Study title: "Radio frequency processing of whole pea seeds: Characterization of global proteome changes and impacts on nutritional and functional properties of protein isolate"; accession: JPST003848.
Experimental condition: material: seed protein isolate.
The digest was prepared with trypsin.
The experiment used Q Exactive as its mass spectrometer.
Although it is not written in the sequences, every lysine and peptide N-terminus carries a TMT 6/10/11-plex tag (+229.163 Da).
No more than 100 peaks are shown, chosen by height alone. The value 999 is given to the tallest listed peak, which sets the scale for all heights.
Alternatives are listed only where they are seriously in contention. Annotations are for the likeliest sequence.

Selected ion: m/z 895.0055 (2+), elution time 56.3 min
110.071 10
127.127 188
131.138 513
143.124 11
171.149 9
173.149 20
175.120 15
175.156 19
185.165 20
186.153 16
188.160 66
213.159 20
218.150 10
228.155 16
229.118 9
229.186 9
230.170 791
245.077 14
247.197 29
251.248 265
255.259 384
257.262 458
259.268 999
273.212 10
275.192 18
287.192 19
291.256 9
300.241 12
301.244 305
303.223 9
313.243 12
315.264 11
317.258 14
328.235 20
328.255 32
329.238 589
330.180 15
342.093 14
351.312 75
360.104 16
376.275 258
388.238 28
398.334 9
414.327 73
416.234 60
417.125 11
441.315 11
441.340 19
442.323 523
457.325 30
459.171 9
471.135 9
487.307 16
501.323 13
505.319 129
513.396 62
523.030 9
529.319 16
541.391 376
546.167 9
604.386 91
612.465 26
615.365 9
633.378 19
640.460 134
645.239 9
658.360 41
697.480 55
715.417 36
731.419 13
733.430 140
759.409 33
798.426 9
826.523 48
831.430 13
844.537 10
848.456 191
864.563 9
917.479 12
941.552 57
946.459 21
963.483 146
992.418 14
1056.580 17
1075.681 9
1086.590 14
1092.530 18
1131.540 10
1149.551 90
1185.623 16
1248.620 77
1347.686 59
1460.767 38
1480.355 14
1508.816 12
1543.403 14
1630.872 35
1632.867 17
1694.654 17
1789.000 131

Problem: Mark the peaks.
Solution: 230.170 (cleaved tag) | 329.238 (b1+) | 442.323 (b2+) | 131.138 (tag reporter) | 541.391 (b3+) | 301.244 (a1+) | 376.275 (y1+) | 848.456 (y5+) | 127.127 (tag reporter) | 963.483 (y6+) | 733.430 (y4+) | 640.460 (b4+) | 1789.000 (parent+) | 505.319 (y2+) | 604.386 (y3+) | 1149.551 (y8+) | 1248.620 (y9+) | 414.327 (a2+) | 513.396 (a3+) | 1347.686 (y10+) | 941.552 (b7+) | 697.480 (b5+) | 826.523 (b6+) | 1460.767 (y11+) | 715.417 (y4-H2O+) | 612.465 (a4+) | 946.459 (y6-NH3+) | 213.159 (IV internal) | 185.165 (IV-CO internal) | 1092.530 (y7+) | 1056.580 (b8+) | 360.104 (EDD internal) | 1185.623 (b9+) | 487.307 (y2-H2O+) | 342.093 (EDD-H2O internal) | 245.077 (ED internal) | 831.430 (y5-NH3+) | 417.125 (GEDD internal) | 1131.540 (y8-H2O+) | 459.171 (DDEV internal) | 229.118 (EV internal)

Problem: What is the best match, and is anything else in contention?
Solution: VIVVGEDDEVEK
Posterior probability: 0.99
Other possibilities: -

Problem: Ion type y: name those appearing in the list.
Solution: y1, y2, y3, y4, y5, y6, y7, y8, y9, y10 and y11.

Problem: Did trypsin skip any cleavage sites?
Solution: Missed sites: 0.

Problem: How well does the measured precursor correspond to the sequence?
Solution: The error is +2.4 ppm relative to the theoretical m/z of 895.0034.

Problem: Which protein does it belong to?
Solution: Seed biotin-containing protein SBP65 (SBP65, Q41060, Pisum sativum), residues 511 to 522 (other genes whose proteins hold it: 1).